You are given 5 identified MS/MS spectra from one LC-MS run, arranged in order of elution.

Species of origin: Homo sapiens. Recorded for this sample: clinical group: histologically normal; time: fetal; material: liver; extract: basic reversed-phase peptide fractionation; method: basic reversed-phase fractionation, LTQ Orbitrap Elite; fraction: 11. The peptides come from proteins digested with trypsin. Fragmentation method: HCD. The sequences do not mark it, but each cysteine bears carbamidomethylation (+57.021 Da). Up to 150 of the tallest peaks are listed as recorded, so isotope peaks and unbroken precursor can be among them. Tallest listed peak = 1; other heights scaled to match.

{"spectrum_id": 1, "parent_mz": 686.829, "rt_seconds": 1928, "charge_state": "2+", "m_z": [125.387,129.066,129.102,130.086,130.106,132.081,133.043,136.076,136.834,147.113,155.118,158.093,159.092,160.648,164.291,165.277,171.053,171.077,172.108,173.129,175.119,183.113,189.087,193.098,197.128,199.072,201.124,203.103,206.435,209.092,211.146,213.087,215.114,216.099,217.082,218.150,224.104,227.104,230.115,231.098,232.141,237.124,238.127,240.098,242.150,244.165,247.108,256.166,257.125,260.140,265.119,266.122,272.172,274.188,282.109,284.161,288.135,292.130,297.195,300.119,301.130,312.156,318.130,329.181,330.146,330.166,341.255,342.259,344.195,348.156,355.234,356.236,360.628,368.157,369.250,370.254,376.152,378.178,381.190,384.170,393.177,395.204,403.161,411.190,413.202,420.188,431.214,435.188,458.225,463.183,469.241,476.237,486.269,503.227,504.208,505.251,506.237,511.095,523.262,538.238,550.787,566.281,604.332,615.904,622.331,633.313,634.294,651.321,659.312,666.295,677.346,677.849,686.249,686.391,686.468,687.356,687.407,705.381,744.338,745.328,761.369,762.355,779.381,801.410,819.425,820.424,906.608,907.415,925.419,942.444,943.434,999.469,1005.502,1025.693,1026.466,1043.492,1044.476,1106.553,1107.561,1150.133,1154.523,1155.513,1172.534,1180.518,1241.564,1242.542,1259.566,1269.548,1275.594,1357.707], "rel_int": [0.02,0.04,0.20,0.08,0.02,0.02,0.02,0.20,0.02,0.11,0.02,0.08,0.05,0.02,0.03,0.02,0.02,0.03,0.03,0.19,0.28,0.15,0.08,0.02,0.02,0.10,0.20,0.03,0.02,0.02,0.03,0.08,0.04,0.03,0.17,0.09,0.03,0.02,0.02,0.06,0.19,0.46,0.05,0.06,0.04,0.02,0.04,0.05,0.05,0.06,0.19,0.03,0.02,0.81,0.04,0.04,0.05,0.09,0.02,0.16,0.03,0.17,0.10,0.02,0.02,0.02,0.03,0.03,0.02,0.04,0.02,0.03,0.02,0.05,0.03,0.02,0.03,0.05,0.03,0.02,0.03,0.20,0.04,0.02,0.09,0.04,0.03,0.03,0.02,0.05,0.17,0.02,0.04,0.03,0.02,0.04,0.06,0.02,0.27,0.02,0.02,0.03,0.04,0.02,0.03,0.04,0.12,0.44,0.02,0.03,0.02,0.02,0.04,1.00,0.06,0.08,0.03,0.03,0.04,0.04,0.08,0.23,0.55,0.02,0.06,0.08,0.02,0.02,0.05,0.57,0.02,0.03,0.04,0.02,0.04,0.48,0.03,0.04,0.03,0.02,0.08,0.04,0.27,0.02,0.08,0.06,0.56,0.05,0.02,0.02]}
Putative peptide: ISQ(+0.98)TYQQQYGR (0.99)
Peak identities: 136.08 -> imm Y, 158.09 -> y1-NH3, 173.13 -> a2, 175.12 -> y1, 183.11 -> b2-H2O, 189.09 -> int SQ(+0.98)-CO, 199.07 -> int SQ(+0.98)-H2O, 201.12 -> b2, 203.10 -> int Q(+0.98)T-CO, 213.09 -> int Q(+0.98)T-H2O, 215.11 -> y2-NH3, 217.08 -> int SQ(+0.98), 231.10 -> int Q(+0.98)T, 232.14 -> y2, 237.12 -> int TY-CO, 238.13 -> int TY-CO iso1, 247.11 -> int TY-H2O, 257.13 -> int QQ, 265.12 -> int TY, 266.12 -> int TY iso1, 292.13 -> int YQ, 300.12 -> int SQ(+0.98)T-H2O, 312.16 -> b3-H2O, 318.13 -> int SQ(+0.98)T, 330.17 -> b3, 378.18 -> y3-NH3, 393.18 -> int TYQ, 395.20 -> y3, 413.20 -> b4-H2O, 420.19 -> int YQQ, 431.21 -> b4, 505.25 -> y4-H2O, 506.24 -> y4-NH3, 523.26 -> y4, 634.29 -> y5-NH3, 651.32 -> y5, 762.36 -> y6-NH3, 779.38 -> y6, 925.42 -> y7-NH3, 942.44 -> y7, 1026.47 -> y8-NH3, 1043.49 -> y8, 1154.52 -> y9-H2O, 1172.53 -> y9, 1180.52 -> b10-H2O, 1241.56 -> y10-H2O, 1242.54 -> y10-NH3, 1259.57 -> y10

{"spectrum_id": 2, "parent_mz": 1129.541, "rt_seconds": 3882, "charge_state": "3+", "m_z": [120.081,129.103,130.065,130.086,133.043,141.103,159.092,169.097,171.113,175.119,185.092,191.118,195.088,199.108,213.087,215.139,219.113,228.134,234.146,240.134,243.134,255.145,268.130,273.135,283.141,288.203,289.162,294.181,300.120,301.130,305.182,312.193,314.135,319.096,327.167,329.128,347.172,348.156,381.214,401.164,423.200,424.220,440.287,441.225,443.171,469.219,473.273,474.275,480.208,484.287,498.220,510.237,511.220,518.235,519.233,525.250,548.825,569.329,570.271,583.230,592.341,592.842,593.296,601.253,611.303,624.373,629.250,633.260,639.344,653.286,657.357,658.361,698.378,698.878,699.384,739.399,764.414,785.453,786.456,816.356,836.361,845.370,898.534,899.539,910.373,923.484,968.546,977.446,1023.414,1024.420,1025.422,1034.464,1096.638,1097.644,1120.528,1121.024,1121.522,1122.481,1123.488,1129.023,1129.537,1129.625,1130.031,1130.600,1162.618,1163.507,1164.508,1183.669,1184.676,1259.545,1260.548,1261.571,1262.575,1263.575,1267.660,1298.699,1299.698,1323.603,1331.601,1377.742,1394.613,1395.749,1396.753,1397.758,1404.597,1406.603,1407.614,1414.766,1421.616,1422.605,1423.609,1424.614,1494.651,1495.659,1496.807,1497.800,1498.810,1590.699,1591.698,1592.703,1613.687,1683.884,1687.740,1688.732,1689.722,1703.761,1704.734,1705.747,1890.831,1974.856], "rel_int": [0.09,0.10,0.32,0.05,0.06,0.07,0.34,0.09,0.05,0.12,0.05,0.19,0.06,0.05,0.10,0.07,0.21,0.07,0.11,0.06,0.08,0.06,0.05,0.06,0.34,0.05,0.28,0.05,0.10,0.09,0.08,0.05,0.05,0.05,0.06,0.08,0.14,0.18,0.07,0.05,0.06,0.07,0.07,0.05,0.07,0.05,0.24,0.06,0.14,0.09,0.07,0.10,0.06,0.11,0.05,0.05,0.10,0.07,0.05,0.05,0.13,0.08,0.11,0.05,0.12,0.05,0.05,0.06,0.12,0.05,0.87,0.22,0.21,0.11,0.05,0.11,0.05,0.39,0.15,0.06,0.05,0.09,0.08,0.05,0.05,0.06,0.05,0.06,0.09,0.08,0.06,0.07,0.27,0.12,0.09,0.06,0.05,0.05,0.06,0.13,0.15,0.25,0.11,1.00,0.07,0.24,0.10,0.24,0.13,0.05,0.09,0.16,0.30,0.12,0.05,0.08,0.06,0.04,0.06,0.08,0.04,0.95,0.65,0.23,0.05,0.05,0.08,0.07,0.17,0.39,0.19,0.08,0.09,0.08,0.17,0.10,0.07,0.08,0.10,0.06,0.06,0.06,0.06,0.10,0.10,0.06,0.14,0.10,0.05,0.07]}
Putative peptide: AFQ(+0.98)YVETHGEVCPANWTPDSPTIKPSPAASK (0.99)
Peak identities: 120.08 -> imm F, 129.10 -> y1-H2O, 130.09 -> y1-NH3, 133.04 -> imm C(cam), 141.10 -> int PA-CO, 159.09 -> imm W, 169.10 -> int PA, 171.11 -> int TP-CO, 185.09 -> int SP, 191.12 -> a2, 195.09 -> int HG, 199.11 -> int TP, 213.09 -> int PD, 215.14 -> int TI, 219.11 -> b2, 228.13 -> y5-H2O++, 234.15 -> y2, 240.13 -> int PAA, 273.14 -> int NW-CO, 283.14 -> int PAN, 294.18 -> int PTI-H2O, 300.12 -> int PDS, 301.13 -> int NW, 305.18 -> y3, 312.19 -> int PTI, 314.14 -> int TPD, 327.17 -> int SPAA, 329.13 -> int CPA, 348.16 -> b3, 401.16 -> int TPDS, 423.20 -> int HGEV, 424.22 -> int PSPAA, 440.29 -> int PTIK, 443.17 -> int CPAN, 469.22 -> int PANW, 473.27 -> y5, 474.28 -> y5 iso1, 498.22 -> int PDSPT, 511.22 -> b4, 548.83 -> y11++, 570.27 -> int PANWT, 592.34 -> y12++, 592.84 -> y12++ iso1, 611.30 -> int PDSPTI, 624.37 -> int PTIKPS, 639.34 -> y7-H2O, 657.36 -> y7, 658.36 -> y7 iso1, 698.38 -> y14++, 698.88 -> y14++ iso1, 699.38 -> y14++ iso2, 785.45 -> y8, 786.46 -> y8 iso1, 898.53 -> y9, 899.54 -> y9 iso1, 977.45 -> b8, 1034.46 -> b9, 1096.64 -> y11, 1097.64 -> y11 iso1, 1129.54 -> precursor+++, 1163.51 -> b10, 1164.51 -> b10 iso1, 1183.67 -> y12, 1184.68 -> y12 iso1, 1262.58 -> b11, 1263.58 -> b11 iso1, 1298.70 -> y13, 1299.70 -> y13 iso1, 1377.74 -> y14-H2O, 1394.61 -> a12, 1395.75 -> y14, 1396.75 -> y14 iso1, 1397.76 -> y14 iso2, 1404.60 -> b12-H2O, 1422.61 -> b12, 1423.61 -> b12 iso1, 1424.61 -> b12 iso2, 1496.81 -> y15, 1497.80 -> y15 iso1, 1498.81 -> y15 iso2, 1590.70 -> b14, 1591.70 -> b14 iso1, 1592.70 -> b14 iso2, 1704.73 -> b15, 1705.75 -> b15 iso1, 1890.83 -> b16

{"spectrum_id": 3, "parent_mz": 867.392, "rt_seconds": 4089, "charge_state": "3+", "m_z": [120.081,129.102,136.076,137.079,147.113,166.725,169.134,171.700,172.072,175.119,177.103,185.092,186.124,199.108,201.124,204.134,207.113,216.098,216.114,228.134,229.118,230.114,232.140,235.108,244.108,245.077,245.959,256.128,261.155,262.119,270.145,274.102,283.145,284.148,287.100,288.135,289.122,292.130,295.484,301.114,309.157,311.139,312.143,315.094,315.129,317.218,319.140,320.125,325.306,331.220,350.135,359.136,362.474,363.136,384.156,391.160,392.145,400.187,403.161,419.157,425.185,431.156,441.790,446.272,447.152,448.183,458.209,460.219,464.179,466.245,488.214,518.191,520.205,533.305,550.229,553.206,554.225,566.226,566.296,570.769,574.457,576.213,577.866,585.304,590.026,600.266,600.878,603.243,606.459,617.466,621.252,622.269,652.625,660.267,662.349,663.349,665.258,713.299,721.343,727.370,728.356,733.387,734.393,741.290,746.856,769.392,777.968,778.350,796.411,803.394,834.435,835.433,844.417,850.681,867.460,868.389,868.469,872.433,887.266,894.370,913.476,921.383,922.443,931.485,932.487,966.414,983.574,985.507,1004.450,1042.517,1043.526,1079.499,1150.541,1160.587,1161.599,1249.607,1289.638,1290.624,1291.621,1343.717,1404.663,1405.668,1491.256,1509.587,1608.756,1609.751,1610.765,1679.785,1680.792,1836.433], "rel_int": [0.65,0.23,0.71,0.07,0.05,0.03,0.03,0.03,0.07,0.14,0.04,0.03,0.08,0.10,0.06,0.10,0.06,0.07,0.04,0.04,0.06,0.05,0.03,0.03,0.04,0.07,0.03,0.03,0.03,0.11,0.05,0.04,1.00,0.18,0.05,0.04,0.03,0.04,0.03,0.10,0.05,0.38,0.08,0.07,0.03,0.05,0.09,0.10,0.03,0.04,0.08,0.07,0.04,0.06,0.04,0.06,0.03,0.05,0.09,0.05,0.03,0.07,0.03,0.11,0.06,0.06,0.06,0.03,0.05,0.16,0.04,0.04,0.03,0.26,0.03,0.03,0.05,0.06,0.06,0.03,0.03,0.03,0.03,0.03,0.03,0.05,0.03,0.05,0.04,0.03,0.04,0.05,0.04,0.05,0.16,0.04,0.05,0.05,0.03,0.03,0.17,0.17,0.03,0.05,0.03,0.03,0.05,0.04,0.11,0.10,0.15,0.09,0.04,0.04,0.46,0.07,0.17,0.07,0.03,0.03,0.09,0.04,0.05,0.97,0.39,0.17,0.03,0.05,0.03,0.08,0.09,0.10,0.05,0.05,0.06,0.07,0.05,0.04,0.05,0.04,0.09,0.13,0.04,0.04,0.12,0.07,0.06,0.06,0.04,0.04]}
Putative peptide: FYFNGEYAGFDETQPTAESGGKGK (0.99)
Peak identities: 120.08 -> imm F, 129.10 -> y1-H2O, 136.08 -> imm Y, 137.08 -> imm Y iso1, 147.11 -> y1, 172.07 -> int NG, 186.12 -> y2-H2O, 199.11 -> int PT, 204.13 -> y2, 207.11 -> int YA-CO, 230.11 -> int TQ, 235.11 -> int YA, 245.08 -> int DE, 262.12 -> int FN, 270.15 -> int PTA, 274.10 -> int ESG, 283.15 -> a2, 284.15 -> a2 iso1, 292.13 -> int YAG, 301.11 -> int NGE, 311.14 -> b2, 312.14 -> b2 iso1, 319.14 -> int FNG, 320.13 -> int GFD, 350.14 -> int GEY, 391.16 -> int AGFD, 392.15 -> int FDE, 425.19 -> int YFN, 446.27 -> y5, 448.18 -> int FNGE, 458.21 -> b3, 464.18 -> int NGEY, 466.25 -> y10++, 533.31 -> y6, 662.35 -> y7, 663.35 -> y7 iso1, 733.39 -> y8, 734.39 -> y8 iso1, 741.29 -> b6-NH3, 834.44 -> y9, 835.43 -> y9 iso1, 913.48 -> y10-H2O, 921.38 -> b7, 931.49 -> y10, 932.49 -> y10 iso1, 1042.52 -> y11-NH3, 1043.53 -> y11-NH3 iso1, 1160.59 -> y12, 1161.60 -> y12 iso1, 1289.64 -> y13, 1404.66 -> y14, 1405.67 -> y14 iso1, 1608.76 -> y16, 1609.75 -> y16 iso1, 1610.77 -> y16 iso2, 1679.79 -> y17, 1680.79 -> y17 iso1

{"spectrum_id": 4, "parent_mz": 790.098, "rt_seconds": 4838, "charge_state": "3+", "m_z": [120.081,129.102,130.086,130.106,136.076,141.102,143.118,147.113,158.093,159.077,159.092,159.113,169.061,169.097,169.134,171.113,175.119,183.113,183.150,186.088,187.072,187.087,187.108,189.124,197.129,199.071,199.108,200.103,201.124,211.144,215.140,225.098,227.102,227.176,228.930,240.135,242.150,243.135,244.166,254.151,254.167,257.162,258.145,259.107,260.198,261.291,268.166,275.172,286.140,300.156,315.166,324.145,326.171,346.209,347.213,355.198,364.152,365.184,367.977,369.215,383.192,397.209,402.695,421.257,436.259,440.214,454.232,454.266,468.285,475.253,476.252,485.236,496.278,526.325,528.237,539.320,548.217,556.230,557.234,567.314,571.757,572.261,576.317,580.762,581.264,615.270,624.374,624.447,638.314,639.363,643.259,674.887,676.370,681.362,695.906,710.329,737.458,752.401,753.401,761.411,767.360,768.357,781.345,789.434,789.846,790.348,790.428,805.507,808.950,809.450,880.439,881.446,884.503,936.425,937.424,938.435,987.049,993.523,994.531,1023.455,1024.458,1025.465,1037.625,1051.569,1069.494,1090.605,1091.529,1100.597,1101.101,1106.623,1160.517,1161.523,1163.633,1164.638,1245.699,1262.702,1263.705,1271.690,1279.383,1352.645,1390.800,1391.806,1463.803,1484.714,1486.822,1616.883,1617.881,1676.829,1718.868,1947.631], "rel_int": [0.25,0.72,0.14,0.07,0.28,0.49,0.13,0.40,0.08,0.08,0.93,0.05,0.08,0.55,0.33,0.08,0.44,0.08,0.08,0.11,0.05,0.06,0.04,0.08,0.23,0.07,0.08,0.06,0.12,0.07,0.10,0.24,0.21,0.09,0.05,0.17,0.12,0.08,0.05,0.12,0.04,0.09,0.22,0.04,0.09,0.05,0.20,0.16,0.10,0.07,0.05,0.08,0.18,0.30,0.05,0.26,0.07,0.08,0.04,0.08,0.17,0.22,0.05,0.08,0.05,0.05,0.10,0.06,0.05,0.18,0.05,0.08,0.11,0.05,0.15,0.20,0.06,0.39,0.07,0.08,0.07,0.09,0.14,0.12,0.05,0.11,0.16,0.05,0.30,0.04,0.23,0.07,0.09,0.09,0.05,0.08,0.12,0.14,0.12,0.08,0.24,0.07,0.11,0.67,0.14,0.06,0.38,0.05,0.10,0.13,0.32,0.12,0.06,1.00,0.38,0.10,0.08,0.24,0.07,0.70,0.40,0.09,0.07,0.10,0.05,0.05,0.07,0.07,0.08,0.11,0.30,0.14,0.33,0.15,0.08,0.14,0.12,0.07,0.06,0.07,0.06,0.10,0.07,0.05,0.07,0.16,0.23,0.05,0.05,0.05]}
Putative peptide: APVEGIGQPEKVGLLLEYEAQK (0.99)
Peak identities: 129.10 -> y1-H2O, 130.09 -> y1-NH3, 130.11 -> y1-H2O iso1, 136.08 -> imm Y, 141.10 -> a2, 147.11 -> y1, 169.10 -> b2, 257.16 -> y2-H2O, 258.15 -> y2-NH3, 268.17 -> b3, 275.17 -> y2, 286.14 -> int VEG, 300.16 -> int EGI, 326.17 -> int PVE, 346.21 -> y3, 347.21 -> y3 iso1, 355.20 -> int PEK, 364.15 -> int YEA, 369.22 -> a4, 383.19 -> int PVEG, 397.21 -> b4, 454.23 -> b5, 454.27 -> int PEKV, 475.25 -> y4, 476.25 -> y4 iso1, 496.28 -> int PVEGI, 539.32 -> a6, 567.31 -> b6, 624.37 -> int PEKVGL, 638.31 -> y5, 695.91 -> y12++, 752.40 -> b8, 753.40 -> b8 iso1, 767.36 -> y6, 768.36 -> y6 iso1, 808.95 -> y14++, 809.45 -> y14++ iso1, 880.44 -> y7, 881.45 -> y7 iso1, 993.52 -> y8, 994.53 -> y8 iso1, 1100.60 -> y20++, 1101.10 -> y20++ iso1, 1163.63 -> y10, 1164.64 -> y10 iso1, 1262.70 -> y11, 1263.71 -> y11 iso1, 1390.80 -> y12, 1391.81 -> y12 iso1, 1616.88 -> y14, 1617.88 -> y14 iso1

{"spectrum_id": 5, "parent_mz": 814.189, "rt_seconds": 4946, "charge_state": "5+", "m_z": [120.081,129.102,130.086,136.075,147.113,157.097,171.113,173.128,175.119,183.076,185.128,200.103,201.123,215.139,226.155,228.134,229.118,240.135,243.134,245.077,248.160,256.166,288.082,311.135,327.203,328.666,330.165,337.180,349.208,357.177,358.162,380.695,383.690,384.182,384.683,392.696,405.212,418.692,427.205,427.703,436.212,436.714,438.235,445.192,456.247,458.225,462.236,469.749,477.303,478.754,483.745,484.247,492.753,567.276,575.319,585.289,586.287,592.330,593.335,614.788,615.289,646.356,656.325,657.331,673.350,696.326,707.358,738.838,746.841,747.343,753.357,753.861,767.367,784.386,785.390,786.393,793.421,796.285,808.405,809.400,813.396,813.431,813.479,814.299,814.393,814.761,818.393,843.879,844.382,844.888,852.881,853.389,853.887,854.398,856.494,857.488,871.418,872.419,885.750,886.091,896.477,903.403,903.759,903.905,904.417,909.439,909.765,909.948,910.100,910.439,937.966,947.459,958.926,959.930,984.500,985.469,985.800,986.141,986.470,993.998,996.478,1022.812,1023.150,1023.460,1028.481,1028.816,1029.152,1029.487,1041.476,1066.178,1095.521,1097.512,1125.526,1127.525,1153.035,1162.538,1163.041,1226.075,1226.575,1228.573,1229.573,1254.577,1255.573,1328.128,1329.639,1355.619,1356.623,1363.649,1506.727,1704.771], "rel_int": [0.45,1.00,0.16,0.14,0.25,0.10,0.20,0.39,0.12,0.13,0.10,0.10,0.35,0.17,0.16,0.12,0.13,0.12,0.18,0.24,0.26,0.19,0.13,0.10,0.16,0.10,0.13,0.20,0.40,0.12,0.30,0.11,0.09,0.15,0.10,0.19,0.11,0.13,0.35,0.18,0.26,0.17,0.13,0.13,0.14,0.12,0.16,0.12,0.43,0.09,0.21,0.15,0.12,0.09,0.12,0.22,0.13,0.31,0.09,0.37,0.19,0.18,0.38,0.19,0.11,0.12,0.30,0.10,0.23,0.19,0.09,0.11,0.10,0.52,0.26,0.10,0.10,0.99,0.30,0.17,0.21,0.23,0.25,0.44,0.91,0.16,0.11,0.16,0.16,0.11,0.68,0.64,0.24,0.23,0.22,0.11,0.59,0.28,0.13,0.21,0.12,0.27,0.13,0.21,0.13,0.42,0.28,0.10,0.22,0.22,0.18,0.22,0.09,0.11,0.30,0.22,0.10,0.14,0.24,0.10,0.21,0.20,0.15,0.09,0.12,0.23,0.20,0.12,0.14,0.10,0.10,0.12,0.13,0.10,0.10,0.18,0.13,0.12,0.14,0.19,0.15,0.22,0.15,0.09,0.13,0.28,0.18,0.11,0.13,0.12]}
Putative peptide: TPKEEAQSLEDLAGFKELFQTPDHTEESTTDDKTTK (0.99)
Peak identities: 120.08 -> imm F, 129.10 -> y1-H2O, 130.09 -> y1-NH3, 147.11 -> y1, 171.11 -> a2, 173.13 -> int SL-CO, 185.13 -> int LA, 200.10 -> int AQ, 201.12 -> int SL, 215.14 -> int LE-CO, 226.16 -> int PK, 229.12 -> int DL, 243.13 -> int LE, 245.08 -> int ED, 248.16 -> y2, 327.20 -> b3, 328.67 -> b6++, 330.17 -> int SLE, 349.21 -> y3, 357.18 -> int DLAG, 358.16 -> int LED, 383.69 -> b7-H2O++, 384.18 -> b7-NH3++, 384.68 -> b7-NH3++ iso1, 392.70 -> b7++, 405.21 -> int FKE, 427.21 -> b8-H2O++, 427.70 -> b8-H2O++ iso1, 436.21 -> b8++, 436.71 -> b8++ iso1, 438.24 -> b4-H2O, 445.19 -> int SLED, 456.25 -> b4, 458.23 -> int KEEA, 462.24 -> int GFKE, 477.30 -> y4, 483.75 -> b9-H2O++, 484.25 -> b9-H2O++ iso1, 492.75 -> b9++, 567.28 -> b5-H2O, 585.29 -> b5, 586.29 -> b5 iso1, 592.33 -> y5, 593.34 -> y5 iso1, 614.79 -> b11++, 615.29 -> b11++ iso1, 656.33 -> b6, 657.33 -> b6 iso1, 707.36 -> y6, 746.84 -> y13++, 747.34 -> y13++ iso1, 784.39 -> b7, 785.39 -> b7 iso1, 786.39 -> b7 iso2, 808.41 -> y7, 843.88 -> y15-H2O++, 844.38 -> y15-H2O++ iso1, 844.89 -> y15-H2O++ iso2, 852.88 -> y15++, 853.39 -> y15++ iso1, 853.89 -> y15++ iso2, 871.42 -> b8, 872.42 -> b8 iso1, 885.75 -> y23+++, 886.09 -> y23+++ iso1, 903.40 -> y16++, 903.91 -> y16++ iso1, 958.93 -> y17-NH3++, 984.50 -> b9, 985.47 -> y26+++, 985.80 -> y26+++ iso1, 986.14 -> y26+++ iso2, 986.47 -> y26+++ iso3, 994.00 -> b18++, 996.48 -> y9, 1028.48 -> y27+++, 1028.82 -> y27+++ iso1, 1029.15 -> y27+++ iso2, 1029.49 -> y27+++ iso3, 1066.18 -> y28+++, 1095.52 -> b10-H2O, 1097.51 -> y19++, 1125.53 -> y10, 1153.04 -> y20-H2O++, 1226.08 -> y21++, 1226.58 -> y21++ iso1, 1228.57 -> b11, 1229.57 -> b11 iso1, 1254.58 -> y11, 1255.57 -> y11 iso1, 1328.13 -> y23++, 1355.62 -> y12, 1356.62 -> y12 iso1, 1363.65 -> y24++, 1704.77 -> y15